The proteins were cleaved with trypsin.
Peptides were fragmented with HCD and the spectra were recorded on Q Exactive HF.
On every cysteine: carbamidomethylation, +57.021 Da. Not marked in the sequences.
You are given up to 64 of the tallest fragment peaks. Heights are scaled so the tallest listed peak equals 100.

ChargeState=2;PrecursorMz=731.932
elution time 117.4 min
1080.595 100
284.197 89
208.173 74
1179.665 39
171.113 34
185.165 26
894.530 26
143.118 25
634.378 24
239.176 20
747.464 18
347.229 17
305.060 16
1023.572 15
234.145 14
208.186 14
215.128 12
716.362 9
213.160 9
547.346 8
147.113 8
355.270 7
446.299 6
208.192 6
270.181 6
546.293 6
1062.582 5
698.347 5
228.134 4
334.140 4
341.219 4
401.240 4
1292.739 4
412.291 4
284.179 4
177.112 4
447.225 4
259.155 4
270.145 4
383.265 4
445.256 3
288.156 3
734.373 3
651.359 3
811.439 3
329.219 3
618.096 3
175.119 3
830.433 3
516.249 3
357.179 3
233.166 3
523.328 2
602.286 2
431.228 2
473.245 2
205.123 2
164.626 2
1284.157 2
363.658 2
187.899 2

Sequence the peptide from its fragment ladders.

Taking the precursor at m/z 731.932 with its charge of 2+, we get a neutral mass of 1461.849 Da.

Take water plus a proton (19.018) as the start and read the y series from the C-terminus:
y1 147.113: +128.095 = K
y2 234.145: +87.032 = S
y3 347.229: +113.084 = L/I
y4 446.299: +99.070 = V
y5 547.346: +101.047 = T
y6 634.378: +87.032 = S
y7 747.464: +113.086 = L/I
y8 894.530: +147.066 = F
y9 1023.572: +129.042 = E
y10 1080.595: +57.023 = G
y11 1179.665: +99.070 = V
y12 1292.739: +113.074 = L/I
End of the y ladder to MH+: 170.12 = tentatively A + V, or G + L/I, order unknown

b series (read from the N-terminus; start 1.007, a proton):
b2 171.113: +170.106 = tentatively A + V, or G + L/I, order unknown
b3 284.197: +113.084 = L/I
b4 383.265: +99.068 = V

Result: {170.106}LVGEFLSTVLSK, incomplete where a mass is shown. Any L could be I.

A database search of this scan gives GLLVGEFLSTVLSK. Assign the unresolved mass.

GL weighs 170.106, for the gap of 170.106.
The whole peptide comes to 1461.844 Da, against 1461.849 measured.

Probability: 99%
Assigned peaks: 147.113 (y1); 234.145 (y2); 347.229 (y3); 446.299 (y4); 547.346 (y5); 634.378 (y6); 747.464 (y7); 894.530 (y8); 1023.572 (y9); 1080.595 (y10); 1179.665 (y11); 1292.739 (y12); 171.113 (b2); 284.197 (b3); 383.265 (b4); 329.219 (y3-H2O); 1062.582 (y10-H2O); 143.118 (a2); 355.270 (a4); 185.165 (internal LV-CO); 213.160 (internal LV); 270.145 (internal STV-H2O); 270.181 (internal LVG); 288.156 (internal STV); 334.140 (internal GEF); 401.240 (internal LSTV); 447.225 (internal GEFL)